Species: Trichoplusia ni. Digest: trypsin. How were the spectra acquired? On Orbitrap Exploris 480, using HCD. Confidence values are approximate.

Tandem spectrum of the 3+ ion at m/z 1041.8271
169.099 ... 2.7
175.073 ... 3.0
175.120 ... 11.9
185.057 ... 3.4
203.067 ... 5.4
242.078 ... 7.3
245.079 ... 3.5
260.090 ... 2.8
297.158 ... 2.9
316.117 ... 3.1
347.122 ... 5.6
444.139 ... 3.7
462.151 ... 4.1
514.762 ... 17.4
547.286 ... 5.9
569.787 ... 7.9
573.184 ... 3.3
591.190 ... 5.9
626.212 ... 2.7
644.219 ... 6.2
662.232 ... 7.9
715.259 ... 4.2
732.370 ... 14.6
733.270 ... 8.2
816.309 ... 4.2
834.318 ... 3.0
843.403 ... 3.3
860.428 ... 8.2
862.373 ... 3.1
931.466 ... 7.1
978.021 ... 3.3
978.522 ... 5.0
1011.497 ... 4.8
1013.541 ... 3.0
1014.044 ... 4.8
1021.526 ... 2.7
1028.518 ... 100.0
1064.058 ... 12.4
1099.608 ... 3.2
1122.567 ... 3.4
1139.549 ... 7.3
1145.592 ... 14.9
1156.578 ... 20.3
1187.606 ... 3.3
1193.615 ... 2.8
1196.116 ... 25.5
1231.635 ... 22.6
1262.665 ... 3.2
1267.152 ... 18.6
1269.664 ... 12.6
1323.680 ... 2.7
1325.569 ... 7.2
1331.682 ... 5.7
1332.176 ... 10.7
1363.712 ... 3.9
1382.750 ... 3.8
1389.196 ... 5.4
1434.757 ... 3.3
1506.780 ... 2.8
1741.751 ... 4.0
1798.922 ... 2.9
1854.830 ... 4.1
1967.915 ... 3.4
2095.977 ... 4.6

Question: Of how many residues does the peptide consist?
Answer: It has 30 residues.

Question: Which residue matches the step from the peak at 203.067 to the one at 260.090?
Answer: Gap of 57.023 observed, consistent with residue mass 57.021 for glycine (G).

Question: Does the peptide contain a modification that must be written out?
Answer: None.

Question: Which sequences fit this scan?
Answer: DSGSDEAATYTARPTSMIIQPAQGQGSLDR [99%]

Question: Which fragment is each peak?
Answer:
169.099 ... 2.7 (PA internal)
175.073 ... 3.0 (a2)
175.120 ... 11.9 (y1)
185.057 ... 3.4 (b2-H2O)
203.067 ... 5.4 (b2)
242.078 ... 7.3 (b3-H2O)
245.079 ... 3.5 (DE internal)
260.090 ... 2.8 (b3)
297.158 ... 2.9 (QPA internal)
316.117 ... 3.1 (DEA internal)
347.122 ... 5.6 (b4)
444.139 ... 3.7 (b5-H2O)
462.151 ... 4.1 (b5)
514.762 ... 17.4 (y10 2+)
547.286 ... 5.9 (y5)
569.787 ... 7.9 (y11-H2O 2+)
573.184 ... 3.3 (b6-H2O)
591.190 ... 5.9 (b6)
626.212 ... 2.7 (none)
644.219 ... 6.2 (b7-H2O)
662.232 ... 7.9 (b7)
715.259 ... 4.2 (b8-H2O)
732.370 ... 14.6 (y7)
733.270 ... 8.2 (b8)
816.309 ... 4.2 (b9-H2O)
834.318 ... 3.0 (b9)
843.403 ... 3.3 (y8-NH3)
860.428 ... 8.2 (y8)
862.373 ... 3.1 (b17-H2O 2+)
931.466 ... 7.1 (y9)
978.021 ... 3.3 (y18 2+)
978.522 ... 5.0 (y18 2+ isotope)
1011.497 ... 4.8 (y10-NH3)
1013.541 ... 3.0 (y19 2+)
1014.044 ... 4.8 (y19 2+ isotope)
1021.526 ... 2.7 (none)
1028.518 ... 100.0 (y10)
1064.058 ... 12.4 (y20 2+)
1099.608 ... 3.2 (none)
1122.567 ... 3.4 (none)
1139.549 ... 7.3 (y11-NH3)
1145.592 ... 14.9 (y21 2+)
1156.578 ... 20.3 (y11)
1187.606 ... 3.3 (y22-NH3 2+)
1193.615 ... 2.8 (none)
1196.116 ... 25.5 (y22 2+)
1231.635 ... 22.6 (y23 2+)
1262.665 ... 3.2 (none)
1267.152 ... 18.6 (y24 2+)
1269.664 ... 12.6 (y12)
1323.680 ... 2.7 (none)
1325.569 ... 7.2 (b13)
1331.682 ... 5.7 (y25 2+)
1332.176 ... 10.7 (y25 2+ isotope)
1363.712 ... 3.9 (none)
1382.750 ... 3.8 (y13)
1389.196 ... 5.4 (y26 2+)
1434.757 ... 3.3 (none)
1506.780 ... 2.8 (none)
1741.751 ... 4.0 (b17)
1798.922 ... 2.9 (y17)
1854.830 ... 4.1 (b18)
1967.915 ... 3.4 (b19)
2095.977 ... 4.6 (b20)

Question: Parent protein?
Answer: Tight junction protein ZO-1-like isoform X1 (LOC113499368, A0A7E5W4N3), residues 1034 to 1063.